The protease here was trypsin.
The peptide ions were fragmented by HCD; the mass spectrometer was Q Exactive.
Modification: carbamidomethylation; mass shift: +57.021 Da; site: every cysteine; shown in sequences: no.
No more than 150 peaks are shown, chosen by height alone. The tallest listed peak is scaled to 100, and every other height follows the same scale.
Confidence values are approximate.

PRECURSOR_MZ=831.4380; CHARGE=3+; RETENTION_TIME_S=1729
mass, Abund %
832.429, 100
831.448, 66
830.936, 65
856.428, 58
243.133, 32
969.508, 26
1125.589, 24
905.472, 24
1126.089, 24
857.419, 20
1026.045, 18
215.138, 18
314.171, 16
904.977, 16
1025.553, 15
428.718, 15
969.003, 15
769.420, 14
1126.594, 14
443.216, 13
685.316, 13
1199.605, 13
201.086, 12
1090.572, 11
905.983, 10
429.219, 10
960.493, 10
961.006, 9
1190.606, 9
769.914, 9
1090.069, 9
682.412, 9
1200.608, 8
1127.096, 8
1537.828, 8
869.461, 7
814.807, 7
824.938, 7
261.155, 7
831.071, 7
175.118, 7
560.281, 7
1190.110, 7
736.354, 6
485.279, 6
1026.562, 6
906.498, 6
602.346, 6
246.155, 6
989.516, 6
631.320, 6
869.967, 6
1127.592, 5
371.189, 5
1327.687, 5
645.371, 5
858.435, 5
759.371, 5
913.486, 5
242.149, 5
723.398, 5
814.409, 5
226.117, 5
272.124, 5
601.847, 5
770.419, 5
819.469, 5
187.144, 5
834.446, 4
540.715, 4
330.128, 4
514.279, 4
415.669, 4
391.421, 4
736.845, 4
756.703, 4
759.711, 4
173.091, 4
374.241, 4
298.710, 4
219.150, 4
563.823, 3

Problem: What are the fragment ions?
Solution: 173.09: int(EA-CO), 175.12: y1, 201.09: int(EA), 215.14: a2, 226.12: int(PQ), 242.15: int(LQ), 243.13: b2, 246.16: y2, 272.12: int(AAE), 314.17: b3, 330.13: int(EAE), 371.19: y7-H2O^2, 428.72: y8^2, 429.22: y8^2 iso1, 443.22: b4, 560.28: y5, 631.32: y6, 682.41: int(PIKTEL), 759.37: y7, 769.42: y14^2, 824.94: y15-H2O^2, 856.43: y8, 869.46: y16^2, 869.97: y16^2 iso1, 904.98: y17^2, 905.47: y17^2 iso1, 960.49: y18-NH3^2, 969.00: y18^2, 969.51: y9, 1025.55: y19^2, 1090.07: y20^2, 1090.57: y20^2 iso1, 1125.59: y21^2, 1126.09: y21^2 iso1, 1126.59: y21^2 iso2, 1127.10: y21^2 iso3, 1190.11: y22^2, 1190.61: y22^2 iso1, 1199.61: y11, 1200.61: y11 iso1, 1327.69: y12, 1537.83: y14

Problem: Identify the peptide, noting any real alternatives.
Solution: {"IEAELQAAEPIKTELPQAQGEAR": "almost certain, 99%"}

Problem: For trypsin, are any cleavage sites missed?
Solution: 1, located after K12.

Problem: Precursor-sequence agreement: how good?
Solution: Using the theoretical m/z of 831.4379, one obtains an error of +0.1 ppm.

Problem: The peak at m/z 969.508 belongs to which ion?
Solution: m/z 969.508: y9, the last 9 residues (LPQAQGEAR), charge 1+.

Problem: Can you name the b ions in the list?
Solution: b2, b3 and b4.